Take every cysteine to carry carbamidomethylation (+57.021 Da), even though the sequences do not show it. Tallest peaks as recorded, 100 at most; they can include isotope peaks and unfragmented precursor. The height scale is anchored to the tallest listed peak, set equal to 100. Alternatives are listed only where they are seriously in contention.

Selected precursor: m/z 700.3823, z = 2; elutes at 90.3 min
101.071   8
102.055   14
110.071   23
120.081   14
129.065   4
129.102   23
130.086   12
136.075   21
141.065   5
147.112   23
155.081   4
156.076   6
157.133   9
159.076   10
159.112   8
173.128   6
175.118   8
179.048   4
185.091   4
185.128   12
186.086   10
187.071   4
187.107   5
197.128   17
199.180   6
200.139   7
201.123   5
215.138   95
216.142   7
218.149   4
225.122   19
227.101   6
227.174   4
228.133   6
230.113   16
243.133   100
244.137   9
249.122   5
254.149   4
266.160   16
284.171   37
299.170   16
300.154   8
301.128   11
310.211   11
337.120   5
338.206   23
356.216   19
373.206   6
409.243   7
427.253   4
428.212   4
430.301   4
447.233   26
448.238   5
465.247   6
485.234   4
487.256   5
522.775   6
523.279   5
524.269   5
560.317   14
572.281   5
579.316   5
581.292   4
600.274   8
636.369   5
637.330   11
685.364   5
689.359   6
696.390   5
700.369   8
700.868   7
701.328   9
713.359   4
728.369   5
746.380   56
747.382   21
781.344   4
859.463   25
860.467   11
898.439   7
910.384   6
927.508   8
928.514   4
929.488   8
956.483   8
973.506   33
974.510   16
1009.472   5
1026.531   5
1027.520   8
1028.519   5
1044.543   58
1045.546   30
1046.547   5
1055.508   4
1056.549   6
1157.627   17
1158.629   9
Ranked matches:
  ELIANLGEIYHK (0.99)
PTMs: none | Formula: C64H102N16O19 | Monoisotopic mass: 1398.7507 Da | Error: -0.5 ppm | Bonds covered: 10 of 11 | Protein match: EH domain-containing protein 1 (EHD1, A0A671WGY5) | Taxon: Sparus aurata
Peak identities:
  102.055 a1
  110.071 imm. H
  129.102 y1-H2O
  130.086 y1-NH3
  136.075 imm. Y
  147.112 y1
  157.133 int IA-CO
  159.076 int GE-CO
  185.128 int IA
  186.086 int AN
  187.071 int GE
  199.180 int LI-CO
  200.139 int NL-CO
  215.138 a2
  216.142 a2 13C
  225.122 b2-H2O
  227.174 int LI
  228.133 int NL
  243.133 b2
  244.137 b2 13C
  266.160 y2-H2O
  284.171 y2
  299.170 int IAN
  300.154 int LGE
  301.128 int YH
  338.206 b3-H2O
  356.216 b3
  409.243 b4-H2O
  427.253 b4
  447.233 y3
  448.238 y3 13C
  487.256 y8++
  522.775 y9++
  523.279 y9++ 13C
  524.269 b5-NH3
  560.317 y4
  579.316 y10++
  636.369 b6-H2O
  689.359 y5
  728.369 y6-H2O
  746.380 y6
  747.382 y6 13C
  859.463 y7
  860.467 y7 13C
  956.483 y8-NH3
  973.506 y8
  974.510 y8 13C
  1026.531 y9-H2O
  1027.520 y9-NH3
  1028.519 y9-NH3 13C
  1044.543 y9
  1045.546 y9 13C
  1046.547 y9 13C2
  1157.627 y10
  1158.629 y10 13C

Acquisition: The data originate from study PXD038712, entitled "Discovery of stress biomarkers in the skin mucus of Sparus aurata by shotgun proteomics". Material from Sparus aurata was analysed. Recorded for this sample: material: skin mucus; treatment: hypoxia. Digest: trypsin. Acquisition instrument: Q Exactive.